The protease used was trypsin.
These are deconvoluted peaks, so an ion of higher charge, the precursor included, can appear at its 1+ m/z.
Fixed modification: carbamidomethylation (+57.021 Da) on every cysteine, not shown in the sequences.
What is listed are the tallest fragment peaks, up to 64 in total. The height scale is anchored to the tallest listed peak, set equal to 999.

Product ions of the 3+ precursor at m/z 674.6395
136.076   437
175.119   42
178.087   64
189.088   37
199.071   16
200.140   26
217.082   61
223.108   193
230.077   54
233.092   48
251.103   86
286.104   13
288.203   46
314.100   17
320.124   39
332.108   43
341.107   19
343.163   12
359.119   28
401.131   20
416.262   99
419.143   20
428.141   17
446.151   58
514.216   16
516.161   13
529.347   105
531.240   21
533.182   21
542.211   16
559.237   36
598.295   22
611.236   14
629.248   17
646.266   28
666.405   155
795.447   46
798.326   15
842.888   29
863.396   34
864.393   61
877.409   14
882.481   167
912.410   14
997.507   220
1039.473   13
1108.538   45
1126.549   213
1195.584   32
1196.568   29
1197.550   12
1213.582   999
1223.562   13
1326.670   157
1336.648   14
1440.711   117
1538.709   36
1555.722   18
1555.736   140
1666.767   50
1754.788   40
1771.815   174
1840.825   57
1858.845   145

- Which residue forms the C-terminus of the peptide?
  It is arginine (R).

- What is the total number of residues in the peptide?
  Length: 17 residues.

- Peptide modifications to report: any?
  The answer is no.

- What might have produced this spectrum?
  YSSEDNISEDSEHLQIR (confident)

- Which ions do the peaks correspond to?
  1213.582 y10, 136.076 imm Y, 997.507 y8, 1126.549 y9, 223.108 a2, 1771.815 y15, 882.481 y7, 1326.670 y11, 666.405 y5, 1858.845 y16, 1555.736 y13, 1440.711 y12, 529.347 y4, 416.262 y3, 251.103 b2, 217.082 SE internal, 446.151 SEDN internal, 1840.825 y16-H2O, 230.077 DN internal, 1666.767 y14-H2O, 233.092 b2-H2O, 288.203 y2, 795.447 y6, 1108.538 y9-H2O, 332.108 SED internal, 175.119 y1, 1754.788 y15-NH3, 320.124 b3-H2O, 189.088 SE-CO internal, 1538.709 y13-NH3, 842.888 y14++, 359.119 EDN internal, 598.295 y10-H2O++, 419.143 SSED internal, 341.107 EDN-H2O internal, 314.100 SED-H2O internal, 199.071 SE-H2O internal, 877.409 y15-H2O++, 343.163 DNI internal

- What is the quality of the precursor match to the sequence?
  The m/z calculates to 674.6397, so the error is -0.4 ppm.

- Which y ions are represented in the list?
  y1, y2, y3, y4, y5, y6, y7, y8, y9, y10, y11, y12, y13, y14, y15 and y16.